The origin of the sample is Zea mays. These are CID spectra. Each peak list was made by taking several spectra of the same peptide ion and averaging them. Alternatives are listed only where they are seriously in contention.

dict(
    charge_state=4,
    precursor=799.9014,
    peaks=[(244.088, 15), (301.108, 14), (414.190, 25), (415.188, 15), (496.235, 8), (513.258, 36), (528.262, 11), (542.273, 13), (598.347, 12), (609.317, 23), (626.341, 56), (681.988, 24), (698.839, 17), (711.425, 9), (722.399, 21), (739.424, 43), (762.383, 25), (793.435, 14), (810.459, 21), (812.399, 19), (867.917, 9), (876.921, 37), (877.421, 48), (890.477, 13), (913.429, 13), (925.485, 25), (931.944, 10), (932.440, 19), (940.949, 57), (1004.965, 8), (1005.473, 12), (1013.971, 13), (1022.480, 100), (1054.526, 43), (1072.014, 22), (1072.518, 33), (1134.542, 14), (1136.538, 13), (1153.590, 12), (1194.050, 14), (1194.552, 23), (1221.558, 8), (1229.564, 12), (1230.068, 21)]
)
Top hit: NEGLVLLADEVYQENIYVEDKPFHSFK, confident, 99%
Mods: none
Theoretical neutral mass: 3195.5764 Da
Explained intensity: 92%
Residues whose order the peaks leave open: N1-E2, N15-I16, Y17-V18, E19-D20, P22-K27
Fragment annotation: 244.088 -> b2 | 301.108 -> b3 | 414.190 -> b4 | 496.235 -> b5-17 | 513.258 -> b5 | 598.347 -> a6 | 609.317 -> b6-17 | 626.341 -> b6 | 681.988 -> y16^3 | 698.839 -> y11^2 | 711.425 -> a7 | 722.399 -> b7-17 | 739.424 -> b7 | 762.383 -> y6 | 793.435 -> b8-17 | 810.459 -> b8 | 812.399 -> y13^2 | 867.917 -> y14-18^2 | 876.921 -> y14^2 | 877.421 -> y14^2 13C | 890.477 -> y7 | 925.485 -> b9 | 931.944 -> y15-18^2 | 932.440 -> y15-17^2 | 940.949 -> y15^2 | 1013.971 -> y16-17^2 | 1022.480 -> y16^2 | 1054.526 -> b10 | 1072.014 -> y17^2 | 1072.518 -> y17^2 13C | 1134.542 -> y9 | 1136.538 -> y18^2 | 1153.590 -> b11 | 1194.050 -> y19^2 | 1194.552 -> y19^2 13C | 1229.564 -> y20^2 | 1230.068 -> y20^2 13C